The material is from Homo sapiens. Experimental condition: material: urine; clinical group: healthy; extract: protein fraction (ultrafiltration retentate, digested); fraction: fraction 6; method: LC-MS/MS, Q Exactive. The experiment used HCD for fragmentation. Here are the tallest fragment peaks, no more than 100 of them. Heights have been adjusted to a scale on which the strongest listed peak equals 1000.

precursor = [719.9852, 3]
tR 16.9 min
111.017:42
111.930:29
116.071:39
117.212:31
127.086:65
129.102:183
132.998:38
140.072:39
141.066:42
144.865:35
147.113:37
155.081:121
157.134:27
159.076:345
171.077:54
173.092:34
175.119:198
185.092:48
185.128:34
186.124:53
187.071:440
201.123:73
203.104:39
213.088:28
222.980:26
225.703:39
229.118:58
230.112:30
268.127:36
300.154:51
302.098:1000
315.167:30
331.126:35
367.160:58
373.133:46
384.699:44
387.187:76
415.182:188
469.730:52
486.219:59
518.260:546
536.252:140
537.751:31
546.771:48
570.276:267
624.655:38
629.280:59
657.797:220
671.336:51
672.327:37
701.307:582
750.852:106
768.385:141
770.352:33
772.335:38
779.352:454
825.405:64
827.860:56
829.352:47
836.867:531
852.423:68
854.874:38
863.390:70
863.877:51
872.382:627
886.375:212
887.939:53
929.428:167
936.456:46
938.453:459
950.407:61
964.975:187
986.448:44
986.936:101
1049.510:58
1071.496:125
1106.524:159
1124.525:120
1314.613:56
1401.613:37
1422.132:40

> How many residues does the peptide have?
Number of residues: 24.

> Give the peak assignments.
y1 (175.119), y6 (570.276), y8 (772.335), y9 (829.352), y10 (886.375), y12 (1071.496), y12++ (536.252), y14++ (629.280), y15++ (657.797), y16 (1401.613), y16++ (701.307), y17++ (750.852), y18++ (779.352), y19++ (836.867), y20++ (872.382), y22++ (986.448), b2 (187.071), b3 (302.098), b4 (415.182), b5 (486.219), y18-H2O++ (770.352), y19-H2O++ (827.860), y20-H2O++ (863.390), y20-NH3++ (863.877), a2 (159.076), a4 (387.187), int. LA-CO (157.134), int. LA (185.128), int. GK (186.124), int. DL-CO (201.123), int. DL (229.118), int. ADL (300.154), int. EGK (315.167), int. SGGE (331.126)

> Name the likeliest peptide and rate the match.
#1 DADLADGVSGGEGKGGSDGGGSHR - 0.99

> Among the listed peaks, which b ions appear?
b2, b3, b4 and b5.

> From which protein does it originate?
CD99 antigen (CD99, P14209), residues 92 to 115.